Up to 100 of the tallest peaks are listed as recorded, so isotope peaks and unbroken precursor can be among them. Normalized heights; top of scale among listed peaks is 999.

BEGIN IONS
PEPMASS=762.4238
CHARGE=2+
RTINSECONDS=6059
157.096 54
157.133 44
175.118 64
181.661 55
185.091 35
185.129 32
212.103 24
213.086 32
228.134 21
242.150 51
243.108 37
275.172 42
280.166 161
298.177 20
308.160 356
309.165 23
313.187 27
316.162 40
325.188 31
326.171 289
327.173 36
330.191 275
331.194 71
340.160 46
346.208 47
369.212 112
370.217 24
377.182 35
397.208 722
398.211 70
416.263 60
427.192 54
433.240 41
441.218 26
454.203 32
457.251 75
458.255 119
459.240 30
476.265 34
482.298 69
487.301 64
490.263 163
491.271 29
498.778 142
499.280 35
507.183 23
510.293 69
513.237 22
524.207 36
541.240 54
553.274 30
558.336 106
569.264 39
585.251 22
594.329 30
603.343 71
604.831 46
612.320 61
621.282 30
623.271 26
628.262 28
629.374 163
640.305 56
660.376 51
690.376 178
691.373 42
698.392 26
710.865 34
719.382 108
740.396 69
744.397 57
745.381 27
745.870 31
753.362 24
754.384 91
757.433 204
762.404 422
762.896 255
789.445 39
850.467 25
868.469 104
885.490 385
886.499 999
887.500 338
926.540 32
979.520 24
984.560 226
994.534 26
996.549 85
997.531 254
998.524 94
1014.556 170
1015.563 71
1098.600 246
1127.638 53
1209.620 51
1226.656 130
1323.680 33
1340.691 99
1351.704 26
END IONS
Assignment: [-17.0265]-QTLAIQPVSIGSAGAK
Confidence: confident
Precursor neutral mass: 1522.833 Da | Residues the ladder does not order: Q1-T2, G14-K16
Fragment matches:
275.172,y3
346.208,y4
433.240,y5
490.263,y6
603.343,y7
690.376,y8
789.445,y9
886.499,y10
1014.556,y11
1127.638,y12
213.086,b2
326.171,b3
397.208,b4
510.293,b5
996.549,y11-H2O
997.531,y11-NH3
498.778,y11-H2O++
698.392,y15-NH3++
308.160,b3-H2O
185.091,a2
298.177,a3
369.212,a4
482.298,a5
157.133,internal LA-CO
185.129,internal LA
242.150,internal IQ
313.187,internal AIQ
325.188,internal QPV
309.165,b3-H2O isotope
327.173,b3 isotope
370.217,a4 isotope
398.211,b4 isotope
499.280,y11-H2O++ isotope
691.373,y8 isotope
887.500,y10 isotope
1015.563,y11 isotope

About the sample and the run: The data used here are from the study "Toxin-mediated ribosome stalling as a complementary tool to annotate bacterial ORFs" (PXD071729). Origin (species): Mycobacterium tuberculosis H37Rv. Peptides were produced with trypsin as the protease. Source instrument: Orbitrap Eclipse.